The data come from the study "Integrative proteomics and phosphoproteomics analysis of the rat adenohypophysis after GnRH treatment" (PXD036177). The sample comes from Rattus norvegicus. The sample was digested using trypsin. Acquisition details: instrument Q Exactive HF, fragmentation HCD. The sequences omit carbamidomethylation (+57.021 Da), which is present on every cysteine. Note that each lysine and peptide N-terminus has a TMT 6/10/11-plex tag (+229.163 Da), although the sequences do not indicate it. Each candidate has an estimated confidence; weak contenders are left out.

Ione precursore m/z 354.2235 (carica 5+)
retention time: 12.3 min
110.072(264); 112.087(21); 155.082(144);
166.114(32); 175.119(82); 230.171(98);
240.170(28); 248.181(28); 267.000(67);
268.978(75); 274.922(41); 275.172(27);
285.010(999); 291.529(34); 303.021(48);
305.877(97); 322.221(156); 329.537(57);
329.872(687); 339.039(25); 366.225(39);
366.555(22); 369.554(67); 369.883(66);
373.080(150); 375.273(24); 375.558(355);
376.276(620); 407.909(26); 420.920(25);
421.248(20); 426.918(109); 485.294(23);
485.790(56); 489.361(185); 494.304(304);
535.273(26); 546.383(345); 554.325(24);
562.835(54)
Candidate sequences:
1. RKEDHPGIK, confident, 99%
Calculated mass: 1766.0771 Da
Intensity explained: 63%
Protein: Glutathione S-transferase omega-1 (Gsto1, Q9Z339)
Position in protein: 135-143
Observed mass: 1766.081 Da
Fragment matches:
mz,ion
376.276,y1 +K
489.361,y2 +I
546.383,y3 +G
322.221,y4++ +P
291.529,b3+++ +RKE
494.304,b4++ +D
329.872,b4+++
562.835,b5++ +H
375.558,b5+++
407.909,b6+++ +P
426.918,b7+++ +G
485.294,b4-H2O++
485.790,b4-NH3++
554.325,b5-NH3++
155.082,int. PG
110.072,imm. H
112.087,imm. R-NH3
230.171,tag ion